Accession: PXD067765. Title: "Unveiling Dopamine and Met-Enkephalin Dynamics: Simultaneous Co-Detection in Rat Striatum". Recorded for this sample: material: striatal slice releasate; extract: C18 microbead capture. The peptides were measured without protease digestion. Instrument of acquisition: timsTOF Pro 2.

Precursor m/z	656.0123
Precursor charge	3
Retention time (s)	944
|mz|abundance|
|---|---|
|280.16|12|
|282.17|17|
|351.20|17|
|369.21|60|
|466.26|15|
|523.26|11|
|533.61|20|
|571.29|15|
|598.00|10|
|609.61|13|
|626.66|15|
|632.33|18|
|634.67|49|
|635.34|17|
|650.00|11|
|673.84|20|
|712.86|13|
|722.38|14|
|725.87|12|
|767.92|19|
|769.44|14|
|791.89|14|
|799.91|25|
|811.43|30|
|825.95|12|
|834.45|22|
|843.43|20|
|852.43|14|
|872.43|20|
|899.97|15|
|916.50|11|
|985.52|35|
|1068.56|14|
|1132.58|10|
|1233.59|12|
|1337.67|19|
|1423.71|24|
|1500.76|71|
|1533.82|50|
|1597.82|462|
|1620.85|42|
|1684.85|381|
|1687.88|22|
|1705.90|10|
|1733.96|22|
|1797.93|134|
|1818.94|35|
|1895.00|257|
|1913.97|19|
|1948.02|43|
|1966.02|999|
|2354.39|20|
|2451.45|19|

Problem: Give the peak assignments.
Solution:
mz,ion
1132.58,y9+
1233.59,y10+ +T
673.84,y11++ +L
722.38,y12++ +P
1500.76,y13+ +G
1597.82,y14+ +P
1684.85,y15+ +S
1797.93,y16+ +I
1895.00,y17+ +P
632.33,y17+++
282.17,b3+ +API
369.21,b4+ +S
466.26,b5+ +P
834.45,b9+
1705.90,b16+
1818.94,b17+ +L
1068.56,y9-CH4SO+
1533.82,y14-CH4SO+
1620.85,y15-CH4SO+
351.20,b4-H2O+
1687.88,b16-H2O+
634.67,parent-CH4SO+++
650.00,parent-H2O+++
1966.02,parent+

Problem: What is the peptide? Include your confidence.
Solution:
1. APISPGPLTPM[Oxidation]REKDVLE: near certain